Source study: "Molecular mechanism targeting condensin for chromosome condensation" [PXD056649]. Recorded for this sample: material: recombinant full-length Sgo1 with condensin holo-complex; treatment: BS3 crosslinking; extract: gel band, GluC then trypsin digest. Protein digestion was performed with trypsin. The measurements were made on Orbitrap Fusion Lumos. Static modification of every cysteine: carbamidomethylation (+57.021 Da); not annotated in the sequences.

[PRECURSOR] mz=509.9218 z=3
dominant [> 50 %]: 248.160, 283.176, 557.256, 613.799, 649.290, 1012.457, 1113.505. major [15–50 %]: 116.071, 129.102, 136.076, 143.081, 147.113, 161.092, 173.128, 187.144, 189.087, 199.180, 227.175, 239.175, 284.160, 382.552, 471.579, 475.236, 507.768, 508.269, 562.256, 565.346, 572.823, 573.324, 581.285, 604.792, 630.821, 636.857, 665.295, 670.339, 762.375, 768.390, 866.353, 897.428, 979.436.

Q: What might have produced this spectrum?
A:
* STILTDENYKDTK (99%)

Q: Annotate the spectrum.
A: 147.113 y1; 248.160 y2; 768.390 y6; 897.428 y7; 1012.457 y8; 1113.505 y9; 557.256 y9^2; 613.799 y10^2; 670.339 y11^2; 189.087 b2; 129.102 y1-H2O; 116.071 y2-NH3^2; 604.792 y10-H2O^2; 284.160 b3-H2O; 161.092 a2; 199.180 int(IL-CO); 227.175 int(IL); 136.076 immonium Y